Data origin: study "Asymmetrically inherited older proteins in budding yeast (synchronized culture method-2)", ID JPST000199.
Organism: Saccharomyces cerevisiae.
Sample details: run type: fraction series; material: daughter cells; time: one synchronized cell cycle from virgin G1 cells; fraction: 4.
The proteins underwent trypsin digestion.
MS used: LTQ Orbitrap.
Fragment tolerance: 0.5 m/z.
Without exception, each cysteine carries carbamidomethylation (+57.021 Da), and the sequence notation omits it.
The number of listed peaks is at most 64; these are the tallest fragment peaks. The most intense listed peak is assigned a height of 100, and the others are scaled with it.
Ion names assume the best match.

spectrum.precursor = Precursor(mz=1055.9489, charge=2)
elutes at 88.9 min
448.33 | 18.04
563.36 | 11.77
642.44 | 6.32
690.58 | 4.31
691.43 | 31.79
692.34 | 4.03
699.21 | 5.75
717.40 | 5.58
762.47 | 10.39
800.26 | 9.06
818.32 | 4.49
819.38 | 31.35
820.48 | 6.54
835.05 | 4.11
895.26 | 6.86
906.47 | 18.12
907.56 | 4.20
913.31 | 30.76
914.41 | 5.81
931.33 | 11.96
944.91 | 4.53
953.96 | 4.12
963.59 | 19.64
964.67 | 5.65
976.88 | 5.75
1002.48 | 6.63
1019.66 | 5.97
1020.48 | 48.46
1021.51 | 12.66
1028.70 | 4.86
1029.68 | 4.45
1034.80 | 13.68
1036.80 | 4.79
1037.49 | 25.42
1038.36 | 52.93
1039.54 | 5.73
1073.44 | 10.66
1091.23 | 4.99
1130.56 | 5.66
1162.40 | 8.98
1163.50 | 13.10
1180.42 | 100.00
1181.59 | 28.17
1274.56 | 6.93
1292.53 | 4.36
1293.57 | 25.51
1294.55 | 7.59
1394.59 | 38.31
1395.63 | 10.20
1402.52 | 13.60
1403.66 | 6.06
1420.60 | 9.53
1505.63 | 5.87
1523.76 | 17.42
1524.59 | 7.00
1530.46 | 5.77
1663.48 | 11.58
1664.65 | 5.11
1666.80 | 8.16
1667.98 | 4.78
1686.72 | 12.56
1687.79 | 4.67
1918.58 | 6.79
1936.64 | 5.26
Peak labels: 448.33: y3, 563.36: y4, 691.43: y6, 692.34: y6 13C, 699.21: b6-H2O, 717.40: b6, 762.47: y7, 800.26: b7-H2O, 818.32: b7, 819.38: y8, 820.48: y8 13C, 835.05: y16-H2O 2+, 906.47: y9, 907.56: y9 13C, 913.31: b8-H2O, 914.41: b8-H2O 13C, 931.33: b8, 944.91: y18-H2O 2+, 953.96: y18 2+, 963.59: y10, 964.67: y10 13C, 1002.48: y11-H2O, 1020.48: y11, 1021.51: y11 13C, 1073.44: b9-H2O, 1130.56: b10-H2O, 1162.40: y12-H2O, 1163.50: y12-NH3, 1180.42: y12, 1181.59: y12 13C, 1274.56: b12-H2O, 1292.53: b12, 1293.57: y13, 1294.55: y13 13C, 1394.59: y14, 1395.63: y14 13C, 1402.52: b14-H2O, 1403.66: b14-H2O 13C, 1420.60: b14, 1505.63: y15-H2O, 1523.76: y15, 1524.59: y15 13C, 1663.48: b17, 1664.65: b17 13C, 1686.72: y16, 1687.79: y16 13C, 1936.64: b19
Assignment: GFGYYETICGGSGAGADSWR 0.99
Modified residues: only the fixed ones
Calculated monoisotopic mass: 2109.8851 Da
Precursor mass error: -0.9 ppm
Backbone bonds with an ion: 15 of 19
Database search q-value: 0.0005
Protein's organism: Saccharomyces cerevisiae
Observed mass: 2109.883 Da
Residues whose order the peaks leave open: G1-F2, G3-Y4, G15-A16, S18-W19